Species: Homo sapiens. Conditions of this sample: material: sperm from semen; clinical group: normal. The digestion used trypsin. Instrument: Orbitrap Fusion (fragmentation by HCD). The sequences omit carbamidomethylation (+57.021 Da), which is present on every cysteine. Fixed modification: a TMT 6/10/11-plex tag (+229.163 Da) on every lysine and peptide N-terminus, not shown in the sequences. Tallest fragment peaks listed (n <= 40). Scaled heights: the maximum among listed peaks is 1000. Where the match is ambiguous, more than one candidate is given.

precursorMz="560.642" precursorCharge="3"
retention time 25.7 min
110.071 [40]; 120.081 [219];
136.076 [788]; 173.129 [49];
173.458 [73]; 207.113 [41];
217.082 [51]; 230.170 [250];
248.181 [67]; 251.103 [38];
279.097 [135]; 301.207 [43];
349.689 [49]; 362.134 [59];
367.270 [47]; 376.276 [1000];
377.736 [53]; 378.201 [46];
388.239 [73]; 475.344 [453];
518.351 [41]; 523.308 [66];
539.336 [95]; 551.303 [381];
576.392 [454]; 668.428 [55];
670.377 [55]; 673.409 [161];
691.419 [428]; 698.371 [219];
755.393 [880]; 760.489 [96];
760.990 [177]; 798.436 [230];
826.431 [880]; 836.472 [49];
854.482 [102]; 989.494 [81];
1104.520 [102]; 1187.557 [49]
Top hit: ASYFGAYDTVK, probability 99%
Formula: C73[13C]8H120N14[15N]2O22; Calculated monoisotopic mass: 1678.8972 Da; Share of listed intensity explained: 88%; Bonds covered: 10 of 10; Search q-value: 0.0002; Protein's organism: Homo sapiens; Precursor neutral mass: 1678.904 Da; Residues whose order the peaks leave open: none
Fragment ions: 120.081 -> imm. F, 136.076 -> imm. Y, 217.082 -> internal-DT, 230.170 -> cleaved tag, 251.103 -> internal-SY, 279.097 -> internal-YD, 301.207 -> b1+, 376.276 -> y1+, 388.239 -> b2+, 475.344 -> y2+, 523.308 -> a3+, 551.303 -> b3+, 576.392 -> y3+, 670.377 -> a4+, 673.409 -> y4-H2O+, 691.419 -> y4+, 698.371 -> b4+, 755.393 -> b5+, 798.436 -> a6+, 826.431 -> b6+, 836.472 -> y5-H2O+, 854.482 -> y5+, 989.494 -> b7+, 1104.520 -> b8+, 1187.557 -> b9-H2O+